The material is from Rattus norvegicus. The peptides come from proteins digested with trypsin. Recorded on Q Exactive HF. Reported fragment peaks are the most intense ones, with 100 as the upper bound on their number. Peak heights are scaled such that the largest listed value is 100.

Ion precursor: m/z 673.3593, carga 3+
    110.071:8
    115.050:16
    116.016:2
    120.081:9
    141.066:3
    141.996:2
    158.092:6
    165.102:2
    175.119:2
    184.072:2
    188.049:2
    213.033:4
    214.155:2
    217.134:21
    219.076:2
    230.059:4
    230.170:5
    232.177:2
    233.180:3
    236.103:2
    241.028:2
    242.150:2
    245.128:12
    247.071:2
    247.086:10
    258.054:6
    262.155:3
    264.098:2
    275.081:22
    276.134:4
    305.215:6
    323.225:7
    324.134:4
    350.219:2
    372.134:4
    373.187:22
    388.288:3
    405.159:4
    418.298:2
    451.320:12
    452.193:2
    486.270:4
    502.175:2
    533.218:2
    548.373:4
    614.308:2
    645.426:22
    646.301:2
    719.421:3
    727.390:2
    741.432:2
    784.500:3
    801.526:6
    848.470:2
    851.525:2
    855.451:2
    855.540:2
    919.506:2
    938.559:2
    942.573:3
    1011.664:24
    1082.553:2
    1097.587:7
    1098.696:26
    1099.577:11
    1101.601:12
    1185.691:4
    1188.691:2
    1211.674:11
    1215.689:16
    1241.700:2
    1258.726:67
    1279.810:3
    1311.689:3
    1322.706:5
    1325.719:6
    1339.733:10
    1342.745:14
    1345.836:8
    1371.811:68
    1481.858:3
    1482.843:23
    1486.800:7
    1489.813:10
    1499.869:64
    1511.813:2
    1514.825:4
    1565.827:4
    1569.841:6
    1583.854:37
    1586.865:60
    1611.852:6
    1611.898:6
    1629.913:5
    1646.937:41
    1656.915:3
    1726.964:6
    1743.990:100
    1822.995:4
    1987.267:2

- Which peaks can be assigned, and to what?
  y1 +K[+304.2071]	451.320
y2 +P	548.373
y3 +P	645.426
y4 +R	801.526
y6 +PI	1011.664
y7 +S	1098.696
y8 +C[+57.0215]	1258.726
y9 +L	1371.811
y10 +Q	1499.869
y11 +F	1646.937
y12 +P	1743.990
b2 +NC[+57.0215]	275.081
b3 +P	372.134
y4-17	784.500
y8-17	1241.700
y10-18	1481.858
y10-17	1482.843
y10-18^2	741.432
y11-17	1629.913
y12-17	1726.964
b2-17	258.054
b4-17	502.175
a2	247.086
int(QL-28)	214.155
int(PF-28)	217.134
int(QL)	242.150
int(PF)	245.128
int(FQ)	276.134
int(PFQ)	373.187
int(C[+57.0215]PF)	405.159
int(PFQL)	486.270
int(C[+57.0215]PFQ)	533.218
int(PFQLC[+57.0215])	646.301
F immonium	120.081
cleaved tag	305.215

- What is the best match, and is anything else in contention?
  NC[+57.0215]PFQLC[+57.0215]SPIRPPK[+304.2071]
Certainty: near certain, 99%

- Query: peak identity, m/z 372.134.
  The ion b3 accounts for m/z 372.134: the first 3 residues (NCP), charge 1+.

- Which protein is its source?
  Prolyl endopeptidase-like (Prepl, Q5HZA6), residues 402 to 415.